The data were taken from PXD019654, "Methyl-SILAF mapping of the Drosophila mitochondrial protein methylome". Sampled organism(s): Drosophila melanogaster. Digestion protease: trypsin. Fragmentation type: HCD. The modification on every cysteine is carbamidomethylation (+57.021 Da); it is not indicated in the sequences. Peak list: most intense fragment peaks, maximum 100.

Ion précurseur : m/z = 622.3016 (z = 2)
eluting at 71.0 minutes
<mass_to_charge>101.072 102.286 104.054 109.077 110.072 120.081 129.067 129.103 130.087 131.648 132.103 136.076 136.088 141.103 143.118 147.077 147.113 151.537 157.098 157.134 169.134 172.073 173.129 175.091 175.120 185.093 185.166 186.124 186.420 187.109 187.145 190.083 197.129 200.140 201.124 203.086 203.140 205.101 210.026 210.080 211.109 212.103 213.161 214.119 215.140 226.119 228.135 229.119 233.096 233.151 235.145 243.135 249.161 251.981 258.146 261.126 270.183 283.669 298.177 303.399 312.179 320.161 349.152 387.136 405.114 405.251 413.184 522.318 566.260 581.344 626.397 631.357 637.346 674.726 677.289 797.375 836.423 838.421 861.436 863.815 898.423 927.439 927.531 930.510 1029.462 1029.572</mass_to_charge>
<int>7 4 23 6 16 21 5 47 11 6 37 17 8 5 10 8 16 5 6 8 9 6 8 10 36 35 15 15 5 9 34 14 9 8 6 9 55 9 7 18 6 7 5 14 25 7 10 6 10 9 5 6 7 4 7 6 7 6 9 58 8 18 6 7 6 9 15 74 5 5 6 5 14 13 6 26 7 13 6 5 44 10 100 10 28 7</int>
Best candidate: LTMTCDPIHR
Confidence: secure, 99%
Modified residues: only the fixed ones; Chemical formula: C51H86N16O16S2; Theoretical neutral mass: 1242.5849 Da; Backbone bonds with an ion: 7 of 9; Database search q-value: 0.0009; Measured neutral mass: 1242.589 Da; Order not shown by the fragments: L1-T2, P7-I8
Explained peaks:
y4: 522.32
y7: 898.42
y1: 175.12
a2: 187.15
y8: 1029.46
y6: 797.38
b2: 215.14
M immonium: 104.05
H immonium: 110.07
y5: 637.35
b2-H2O: 197.13
y2: 312.18